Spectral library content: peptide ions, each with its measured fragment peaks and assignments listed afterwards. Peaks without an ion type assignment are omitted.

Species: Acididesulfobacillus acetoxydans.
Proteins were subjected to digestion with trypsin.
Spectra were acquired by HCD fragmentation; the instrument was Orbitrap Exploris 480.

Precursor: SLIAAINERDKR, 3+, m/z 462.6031
(129.113 3.28) <imm. R>
(157.135 5.57) <int. IA-CO>
(173.129 86.72) <a2>
(175.119 17.72) <y1>
(185.129 5.18) <int. IA>
(201.124 33.20) <b2>
(303.215 65.43) <y2>
(314.210 3.98) <b3>
(465.764 3.84) <y7++>
(501.281 26.86) <y8++>
(528.289 10.77) <y9-NH3++>
(536.799 97.22) <y9++>
(593.342 100.00) <y10++>
(794.452 4.64) <b8-H2O>
(800.413 4.32) <y6-NH3>
Confidence: secure, 99%

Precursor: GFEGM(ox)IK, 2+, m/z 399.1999
(102.056 4.62) <imm. E>
(120.081 83.64) <imm. F>
(129.103 61.52) <y1-H2O>
(130.087 7.83) <y1-NH3>
(147.114 11.40) <y1>
(177.103 100.00) <a2>
(205.066 2.52) <int. GM(ox)>
(205.099 13.28) <b2>
(260.200 4.14) <y2>
(316.099 6.24) <int. EGM(ox)-H2O>
(334.107 8.13) <int. EGM(ox)>
(407.234 2.66) <y3>
(464.256 23.79) <y4>
(529.300 40.94) <y5-CH4SO>
(575.286 10.79) <y5-H2O>
(593.298 45.92) <y5>
Confidence: secure, 99%

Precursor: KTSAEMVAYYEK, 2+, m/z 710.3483
(129.103 100.00) <y1-H2O>
(130.087 10.17) <y1-NH3>
(136.076 19.44) <imm. Y>
(147.114 19.19) <y1>
(230.152 7.65) <b2>
(439.223 10.96) <y3>
(602.284 14.85) <y4>
(673.325 9.86) <y5>
(701.351 20.07) <precursor-H2O++>
(818.410 10.32) <b8>
(903.425 10.36) <y7>
(981.477 15.89) <b9>
(1032.464 8.08) <y8>
(1103.507 13.37) <y9>
(1190.549 28.02) <y10>
(1291.590 14.40) <y11>
Confidence: secure, 99%

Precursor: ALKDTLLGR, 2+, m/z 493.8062
(112.088 5.32) <imm. R-NH3>
(129.115 4.45) <imm. R>
(157.109 4.28) <y1-H2O>
(157.134 35.44) <a2>
(175.120 37.44) <y1>
(185.129 10.76) <b2>
(232.143 6.71) <y2>
(345.227 7.02) <y3>
(392.739 4.82) <y7-H2O++>
(393.234 16.89) <y7-NH3++>
(401.745 61.37) <y7++>
(428.250 8.69) <b4>
(559.359 38.24) <y5>
(674.388 100.00) <y6>
(802.481 58.00) <y7>
Confidence: secure, 99%

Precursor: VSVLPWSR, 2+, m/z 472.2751
(159.114 13.43) <a2>
(169.098 3.33) <b2-H2O>
(175.120 6.21) <y1>
(185.166 5.23) <int. VL-CO>
(187.109 18.07) <b2>
(213.161 3.24) <int. VL>
(262.154 1.45) <y2>
(268.167 32.71) <b3-H2O>
(273.147 14.69) <y4++>
(284.140 3.12) <int. PW>
(286.178 8.61) <b3>
(300.196 1.95) <int. SVL>
(329.690 3.35) <y5++>
(448.235 4.16) <y3>
(527.278 1.23) <y4-H2O>
(528.261 7.28) <y4-NH3>
(545.286 100.00) <y4>
(640.360 1.73) <y5-H2O>
(641.348 1.27) <y5-NH3>
(658.371 36.06) <y5>
(757.440 29.00) <y6>
(826.455 2.50) <y7-H2O>
(844.472 34.11) <y7>
Confidence: secure, 99%